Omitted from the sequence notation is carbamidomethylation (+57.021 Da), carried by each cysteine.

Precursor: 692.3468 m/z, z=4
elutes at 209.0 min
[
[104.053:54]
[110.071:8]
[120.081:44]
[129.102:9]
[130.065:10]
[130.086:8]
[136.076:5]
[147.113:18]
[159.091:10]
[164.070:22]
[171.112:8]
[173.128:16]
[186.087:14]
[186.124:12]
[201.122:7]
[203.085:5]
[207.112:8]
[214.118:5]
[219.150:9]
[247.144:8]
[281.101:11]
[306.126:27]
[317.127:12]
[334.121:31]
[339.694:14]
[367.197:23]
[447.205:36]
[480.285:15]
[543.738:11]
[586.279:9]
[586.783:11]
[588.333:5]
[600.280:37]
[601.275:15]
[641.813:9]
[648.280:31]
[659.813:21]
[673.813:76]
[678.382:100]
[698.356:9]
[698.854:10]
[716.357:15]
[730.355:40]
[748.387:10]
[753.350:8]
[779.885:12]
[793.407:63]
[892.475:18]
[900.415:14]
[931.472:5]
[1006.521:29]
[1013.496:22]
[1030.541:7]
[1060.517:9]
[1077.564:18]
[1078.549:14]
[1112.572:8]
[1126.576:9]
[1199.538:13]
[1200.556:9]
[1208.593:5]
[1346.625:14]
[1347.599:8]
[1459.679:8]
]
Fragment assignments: 147.11 y(1), 367.20 y(3), 480.29 y(4), 678.38 y(6), 339.69 y(6)^2, 793.41 y(7), 892.48 y(8), 1006.52 y(9), 1077.56 y(10), 1208.59 y(11), 334.12 b(2), 447.21 b(3), 543.74 b(10)^2, 1199.54 b(11), 600.28 b(11)^2, 1346.63 b(12), 673.81 b(12)^2, 730.36 b(13)^2, 779.89 b(14)^2, 129.10 y(1)-H2O, 130.09 y(1)-NH3, 1060.52 y(10)-NH3, 306.13 a(2), 171.11 internal-GL, 173.13 internal-IS-CO, 186.09 internal-AN, 186.12 internal-NV-CO, 201.12 internal-IS, 203.09 internal-MA, 214.12 internal-NV, 317.13 internal-MAN, 104.05 immonium M, 110.07 immonium H, 120.08 immonium F, 136.08 immonium Y, 159.09 immonium W
Shortlist: {"M[Oxidation]WISSAEHAGLFLVMANVDPTIGYK": "99%"}
Mods: oxidation on M1
Elemental formula: C126H192N30O36S2
Mass error: +0.9 ppm
Intensity explained: 72%
Bonds covered: 15 of 24
Protein's organism: Homo sapiens
Stretches of unproven order: M1-W2, S4-G10, P20-T21, G23-Y24

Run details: The sample was sourced from Homo sapiens. Experimental condition: method: Q Exactive, LC-MS/MS. The proteins were cleaved with trypsin. Note that fragmentation was by HCD.